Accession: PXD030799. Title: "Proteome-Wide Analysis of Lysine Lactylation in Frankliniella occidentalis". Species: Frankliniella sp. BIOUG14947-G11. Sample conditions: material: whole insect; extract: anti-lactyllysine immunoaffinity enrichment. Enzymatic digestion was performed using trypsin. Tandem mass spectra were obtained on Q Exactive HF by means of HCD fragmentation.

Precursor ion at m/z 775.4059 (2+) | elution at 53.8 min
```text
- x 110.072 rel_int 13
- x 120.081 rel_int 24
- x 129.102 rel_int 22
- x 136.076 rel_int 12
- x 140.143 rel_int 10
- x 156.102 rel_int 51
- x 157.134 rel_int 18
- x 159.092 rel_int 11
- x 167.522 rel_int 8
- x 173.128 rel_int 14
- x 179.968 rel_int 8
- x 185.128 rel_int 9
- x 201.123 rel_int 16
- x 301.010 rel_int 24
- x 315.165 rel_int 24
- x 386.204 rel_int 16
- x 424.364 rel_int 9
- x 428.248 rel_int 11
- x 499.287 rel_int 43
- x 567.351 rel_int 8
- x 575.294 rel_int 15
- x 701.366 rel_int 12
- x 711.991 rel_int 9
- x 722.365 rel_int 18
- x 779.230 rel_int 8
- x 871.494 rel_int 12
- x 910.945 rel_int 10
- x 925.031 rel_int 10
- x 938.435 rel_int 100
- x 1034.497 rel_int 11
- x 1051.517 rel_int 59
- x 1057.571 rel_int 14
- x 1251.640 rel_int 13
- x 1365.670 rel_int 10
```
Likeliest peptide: IANK[Lactyl]ISEFGNAWK
Match probability: 90%
Mods: lactylation on K4
Intensity explained: 67%
Bond coverage: 6 of 12
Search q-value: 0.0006
Observed mass: 1548.797 Da
Stretches of unproven order: I1-A2, S6-E7, G9-K13
Matched peaks: {"120.081": "Imm-F", "129.102": "y1-18", "157.134": "a2", "159.092": "Imm-W", "173.128": "int(IS-28)", "185.128": "b2", "201.123": "int(IS)", "315.165": "int(NK[Lactyl])", "386.204": "int(ANK[Lactyl])", "428.248": "int(NK[Lactyl]I)", "499.287": "b4", "575.294": "y5", "722.365": "y6", "938.435": "y8", "1034.497": "y9-17", "1051.517": "y9", "1251.640": "y10", "1365.670": "y11"}